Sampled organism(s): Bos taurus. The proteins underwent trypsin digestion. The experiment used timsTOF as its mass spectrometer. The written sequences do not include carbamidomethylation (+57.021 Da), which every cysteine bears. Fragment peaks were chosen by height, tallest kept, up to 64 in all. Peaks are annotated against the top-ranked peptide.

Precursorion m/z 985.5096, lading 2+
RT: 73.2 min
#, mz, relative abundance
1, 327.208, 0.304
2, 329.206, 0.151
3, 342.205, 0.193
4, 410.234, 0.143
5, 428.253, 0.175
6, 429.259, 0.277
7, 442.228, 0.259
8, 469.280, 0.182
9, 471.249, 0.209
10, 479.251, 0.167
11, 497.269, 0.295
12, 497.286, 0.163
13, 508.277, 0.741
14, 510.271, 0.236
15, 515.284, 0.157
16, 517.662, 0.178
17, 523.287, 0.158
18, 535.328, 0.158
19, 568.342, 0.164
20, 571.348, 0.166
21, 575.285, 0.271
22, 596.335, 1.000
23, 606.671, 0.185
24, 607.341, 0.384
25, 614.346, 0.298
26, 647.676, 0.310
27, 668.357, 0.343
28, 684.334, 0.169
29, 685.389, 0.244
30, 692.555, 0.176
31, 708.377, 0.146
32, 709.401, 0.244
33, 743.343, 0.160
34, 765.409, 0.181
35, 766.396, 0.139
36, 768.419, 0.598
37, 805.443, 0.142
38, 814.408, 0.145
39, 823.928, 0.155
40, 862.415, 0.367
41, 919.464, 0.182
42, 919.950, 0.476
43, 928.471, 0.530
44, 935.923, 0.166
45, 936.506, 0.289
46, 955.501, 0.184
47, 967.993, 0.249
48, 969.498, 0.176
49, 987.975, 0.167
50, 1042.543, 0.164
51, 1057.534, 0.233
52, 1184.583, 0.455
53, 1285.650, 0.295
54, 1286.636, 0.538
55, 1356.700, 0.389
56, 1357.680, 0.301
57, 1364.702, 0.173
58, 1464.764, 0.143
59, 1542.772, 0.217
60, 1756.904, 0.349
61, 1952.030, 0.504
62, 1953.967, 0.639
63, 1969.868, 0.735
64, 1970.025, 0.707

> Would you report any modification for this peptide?
Nope.

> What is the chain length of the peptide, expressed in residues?
18 residues.

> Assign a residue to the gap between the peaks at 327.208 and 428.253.
The difference is 101.045, which corresponds to threonine (T), residue mass 101.048.

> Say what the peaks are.
y4	508.28
y5 +V	607.34
y7 +GT	765.41
y8 +Y	928.47
y10 +QQ	1184.58
y11 +T	1285.65
y12 +A	1356.70
y14 +SV	1542.77
y16 +LT	1756.90
b3 +NVL	327.21
b4 +T	428.25
b5 +S	515.28
b6 +V	614.35
b7 +A	685.39
b10 +TQQ	1042.54
b4-H2O	410.23
b5-H2O	497.27
b6-H2O	596.34
b7-NH3	668.36
b8-H2O	768.42
prec	1970.03

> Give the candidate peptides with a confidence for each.
NVLTSVATQQYGTVFVDK, almost certain, 99%

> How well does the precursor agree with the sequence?
That is an error of -5.6 ppm, since the calculated m/z is 985.5151.

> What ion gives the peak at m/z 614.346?
m/z 614.346 represents b6, namely the first 6 residues (NVLTSV), charge 1+.